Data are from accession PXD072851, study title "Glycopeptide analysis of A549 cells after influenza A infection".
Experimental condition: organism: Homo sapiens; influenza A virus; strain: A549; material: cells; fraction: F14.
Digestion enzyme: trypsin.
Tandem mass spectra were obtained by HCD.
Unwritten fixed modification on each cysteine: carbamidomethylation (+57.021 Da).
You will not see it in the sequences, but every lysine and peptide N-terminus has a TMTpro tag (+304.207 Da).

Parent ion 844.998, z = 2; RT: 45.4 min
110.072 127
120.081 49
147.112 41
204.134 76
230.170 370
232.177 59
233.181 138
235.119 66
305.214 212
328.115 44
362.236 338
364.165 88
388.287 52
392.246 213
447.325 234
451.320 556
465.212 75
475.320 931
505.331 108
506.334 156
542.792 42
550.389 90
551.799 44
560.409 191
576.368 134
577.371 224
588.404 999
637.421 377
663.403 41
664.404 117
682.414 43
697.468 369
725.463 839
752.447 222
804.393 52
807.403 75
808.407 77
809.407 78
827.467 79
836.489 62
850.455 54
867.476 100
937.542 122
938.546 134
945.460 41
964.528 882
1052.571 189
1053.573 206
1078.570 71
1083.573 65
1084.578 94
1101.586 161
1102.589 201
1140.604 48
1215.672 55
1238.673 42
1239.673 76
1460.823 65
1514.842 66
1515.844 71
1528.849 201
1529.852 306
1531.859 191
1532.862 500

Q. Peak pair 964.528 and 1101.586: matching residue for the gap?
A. The spacing of 137.058 matches histidine (H), whose residue mass is 137.059.

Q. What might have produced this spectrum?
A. GLIHPDDSVK - 0.99

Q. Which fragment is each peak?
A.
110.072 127 imm. H
120.081 49 ?
147.112 41 ?
204.134 76 ?
230.170 370 ?
232.177 59 ?
233.181 138 ?
235.119 66 internal-HP
305.214 212 whole tag
328.115 44 internal-PDD
362.236 338 b1
364.165 88 ?
388.287 52 ?
392.246 213 ?
447.325 234 a2
451.320 556 y1
465.212 75 ?
475.320 931 b2
505.331 108 ?
506.334 156 ?
542.792 42 ?
550.389 90 y2
551.799 44 ?
560.409 191 a3
576.368 134 ?
577.371 224 ?
588.404 999 b3
637.421 377 y3
663.403 41 ?
664.404 117 ?
682.414 43 ?
697.468 369 a4
725.463 839 b4
752.447 222 y4
804.393 52 ?
807.403 75 ?
808.407 77 ?
809.407 78 ?
827.467 79 ?
836.489 62 precursor-NH3(2+)
850.455 54 y5-NH3
867.476 100 y5
937.542 122 b6
938.546 134 b6 iso1
945.460 41 ?
964.528 882 y6
1052.571 189 b7
1053.573 206 b7 iso1
1078.570 71 ?
1083.573 65 y7-H2O
1084.578 94 ?
1101.586 161 y7
1102.589 201 y7 iso1
1140.604 48 ?
1215.672 55 ?
1238.673 42 b9
1239.673 76 ?
1460.823 65 ?
1514.842 66 ?
1515.844 71 ?
1528.849 201 ?
1529.852 306 ?
1531.859 191 ?
1532.862 500 ?

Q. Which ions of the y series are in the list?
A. y1, y2, y3, y4, y5, y6 and y7.

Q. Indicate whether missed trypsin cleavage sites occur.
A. The peptide contains none.